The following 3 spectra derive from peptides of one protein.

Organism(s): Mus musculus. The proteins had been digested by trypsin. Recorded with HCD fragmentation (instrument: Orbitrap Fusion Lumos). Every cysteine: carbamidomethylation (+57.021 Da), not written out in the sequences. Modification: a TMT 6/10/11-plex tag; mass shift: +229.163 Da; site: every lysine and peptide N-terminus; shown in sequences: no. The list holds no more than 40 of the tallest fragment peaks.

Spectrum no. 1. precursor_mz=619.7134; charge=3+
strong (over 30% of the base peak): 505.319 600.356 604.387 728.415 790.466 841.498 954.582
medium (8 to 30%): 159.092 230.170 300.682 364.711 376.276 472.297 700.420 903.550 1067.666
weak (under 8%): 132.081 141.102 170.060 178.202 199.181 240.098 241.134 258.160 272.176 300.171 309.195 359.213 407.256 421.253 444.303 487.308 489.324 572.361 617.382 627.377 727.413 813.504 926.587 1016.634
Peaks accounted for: imm W = 159.092, cleaved tag = 230.170, internal IW-CO = 272.176, internal IW = 300.171, b1 = 359.213, y1 = 376.276, a2 = 444.303, b2 = 472.297, y2-H2O = 487.308, y2 = 505.319, a3 = 572.361, b3 = 600.356, y3 = 604.387, a4 = 700.420, b4 = 728.415, y4 = 790.466, a5 = 813.504, b5 = 841.498, y5 = 903.550, a6 = 926.587, b6 = 954.582, y6 = 1016.634, b7 = 1067.666
Ranking:
- ELQQILIWVEK: 99%

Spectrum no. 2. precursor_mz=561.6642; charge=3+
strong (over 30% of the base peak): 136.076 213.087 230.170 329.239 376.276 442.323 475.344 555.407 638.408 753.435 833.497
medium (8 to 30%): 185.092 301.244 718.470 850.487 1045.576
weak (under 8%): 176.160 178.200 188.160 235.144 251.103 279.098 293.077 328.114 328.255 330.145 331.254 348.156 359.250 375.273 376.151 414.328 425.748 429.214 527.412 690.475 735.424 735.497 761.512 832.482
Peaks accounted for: imm Y = 136.076, internal DP-CO = 185.092, internal DP = 213.087, cleaved tag = 230.170, internal YD-CO = 251.103, internal YD = 279.098, a1 = 301.244, internal DPD = 328.114, b1 = 329.239, y1-NH3 = 359.250, internal YDP = 376.151, y1 = 376.276, a2 = 414.328, y5^2 = 425.748, b2 = 442.323, y2 = 475.344, a3 = 527.412, b3 = 555.407, y3 = 638.408, a4 = 690.475, b4 = 718.470, y4-H2O = 735.424, y4 = 753.435, y5-H2O = 832.482, b5 = 833.497, y5 = 850.487, b7 = 1045.576
Ranking:
- VLLYDPDYVK: 99%

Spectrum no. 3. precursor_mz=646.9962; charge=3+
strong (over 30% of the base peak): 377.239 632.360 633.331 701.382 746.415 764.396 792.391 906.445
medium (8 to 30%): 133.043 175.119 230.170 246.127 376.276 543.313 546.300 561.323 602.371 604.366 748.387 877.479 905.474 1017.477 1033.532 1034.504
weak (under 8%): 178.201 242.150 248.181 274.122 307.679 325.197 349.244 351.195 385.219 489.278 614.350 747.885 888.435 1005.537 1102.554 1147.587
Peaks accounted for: imm C(cam) = 133.043, y1 = 175.119, cleaved tag = 230.170, internal LQ = 242.150, internal CL-CO = 246.127, internal CL = 274.122, a1 = 349.244, b1 = 377.239, y3-NH3 = 385.219, y4 = 489.278, b3-H2O = 543.313, y5 = 546.300, b3 = 561.323, a4 = 604.366, b4-H2O = 614.350, b4 = 632.360, y6 = 633.331, y7 = 746.415, a5 = 764.396, b5 = 792.391, a6 = 877.479, y8-H2O = 888.435, b6 = 905.474, y8 = 906.445, a7 = 1005.537, y9-NH3 = 1017.477, b7 = 1033.532, y9 = 1034.504, y10 = 1147.587
Ranking:
- FPSACLQCLSGSNIR: 99%

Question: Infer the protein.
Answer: Cytochrome P450 4A14 (Cyp4a14, O35728).

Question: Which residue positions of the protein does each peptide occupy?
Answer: ELQQILIWVEK (68-78), FPSACLQCLSGSNIR (79-93), VLLYDPDYVK (94-103).

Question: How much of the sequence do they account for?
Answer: 36 of 507 residues covered (7%).